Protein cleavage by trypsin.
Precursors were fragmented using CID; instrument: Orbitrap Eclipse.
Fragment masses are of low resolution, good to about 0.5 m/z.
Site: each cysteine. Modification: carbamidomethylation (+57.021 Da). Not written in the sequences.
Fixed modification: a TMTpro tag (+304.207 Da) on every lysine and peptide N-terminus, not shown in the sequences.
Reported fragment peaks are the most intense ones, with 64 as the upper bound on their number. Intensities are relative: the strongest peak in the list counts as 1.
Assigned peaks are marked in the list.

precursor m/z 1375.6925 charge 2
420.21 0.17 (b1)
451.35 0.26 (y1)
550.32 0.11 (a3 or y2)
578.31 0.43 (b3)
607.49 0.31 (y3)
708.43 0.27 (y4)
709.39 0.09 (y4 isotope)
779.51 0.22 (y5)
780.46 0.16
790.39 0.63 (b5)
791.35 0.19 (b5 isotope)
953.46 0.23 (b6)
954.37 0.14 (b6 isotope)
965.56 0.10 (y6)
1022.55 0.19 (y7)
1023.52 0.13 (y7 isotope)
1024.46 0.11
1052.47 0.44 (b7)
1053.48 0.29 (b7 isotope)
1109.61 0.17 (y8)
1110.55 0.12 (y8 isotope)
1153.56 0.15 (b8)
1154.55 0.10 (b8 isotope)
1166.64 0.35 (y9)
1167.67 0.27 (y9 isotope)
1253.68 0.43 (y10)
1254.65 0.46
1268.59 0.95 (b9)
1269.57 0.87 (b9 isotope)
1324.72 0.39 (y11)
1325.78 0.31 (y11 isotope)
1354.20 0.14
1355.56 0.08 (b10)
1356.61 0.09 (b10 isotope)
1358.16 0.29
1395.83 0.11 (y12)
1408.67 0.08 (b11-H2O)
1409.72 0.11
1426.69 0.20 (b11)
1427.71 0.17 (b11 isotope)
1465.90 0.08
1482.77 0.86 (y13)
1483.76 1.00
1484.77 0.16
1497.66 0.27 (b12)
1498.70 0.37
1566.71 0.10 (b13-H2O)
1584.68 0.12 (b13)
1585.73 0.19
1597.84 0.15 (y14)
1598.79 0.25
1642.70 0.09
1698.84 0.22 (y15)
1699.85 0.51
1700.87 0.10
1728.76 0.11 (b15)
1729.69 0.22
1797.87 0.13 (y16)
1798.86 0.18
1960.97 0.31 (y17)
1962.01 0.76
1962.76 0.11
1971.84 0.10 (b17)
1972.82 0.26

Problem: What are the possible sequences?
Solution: DGTPDYVTDSAASGSGWATGVK (very high)

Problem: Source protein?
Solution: Alkaline phosphatase (KY5_4199c, A0A291QCJ4), residues 100 to 121.

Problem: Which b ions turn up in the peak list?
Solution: b1, b3, b5, b6, b7, b8, b9, b10, b11, b12, b13, b15 and b17.

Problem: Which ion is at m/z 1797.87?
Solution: The m/z 1797.87 peak is y16, meaning the last 16 residues (VTDSAASGSGWATGVK), charge 1+.